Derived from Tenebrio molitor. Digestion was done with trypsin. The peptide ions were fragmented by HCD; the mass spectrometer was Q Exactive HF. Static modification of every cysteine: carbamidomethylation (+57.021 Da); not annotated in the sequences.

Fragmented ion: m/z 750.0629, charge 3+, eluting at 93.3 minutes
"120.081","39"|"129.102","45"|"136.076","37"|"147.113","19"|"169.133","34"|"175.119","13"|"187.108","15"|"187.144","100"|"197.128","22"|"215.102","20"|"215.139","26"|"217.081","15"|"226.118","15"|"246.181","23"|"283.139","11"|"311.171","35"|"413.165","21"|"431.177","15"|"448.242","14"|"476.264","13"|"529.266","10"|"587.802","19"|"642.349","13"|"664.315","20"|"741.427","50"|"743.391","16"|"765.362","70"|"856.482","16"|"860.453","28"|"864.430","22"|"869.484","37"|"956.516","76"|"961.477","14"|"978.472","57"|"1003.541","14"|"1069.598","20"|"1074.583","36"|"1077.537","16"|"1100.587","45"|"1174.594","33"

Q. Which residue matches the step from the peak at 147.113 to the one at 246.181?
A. The observed gap, 99.068, agrees with the residue mass of valine (V), 99.068.

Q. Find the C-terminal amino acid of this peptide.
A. Residue: lysine (K).

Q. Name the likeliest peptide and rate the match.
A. TIGEDKVIFAPVNVTSESDVK (confident)

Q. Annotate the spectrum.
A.
mz,ion
120.081,imm F
129.102,y1-H2O
147.113,y1
187.108,internal DV-CO
187.144,a2
197.128,b2-H2O
215.102,internal DV
215.139,b2
217.081,internal SE
246.181,y2
311.171,internal PVN
431.177,internal ESDV
448.242,y4
587.802,y11²⁺
664.315,y6
743.391,b7
765.362,y7
856.482,b8
864.430,y8
978.472,y9
1003.541,b9
1074.583,b10
1077.537,y10
1174.594,y11

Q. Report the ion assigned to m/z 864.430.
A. The peak at m/z 864.430 is the ion y8, which here means the last 8 residues (VTSESDVK), charge 1+.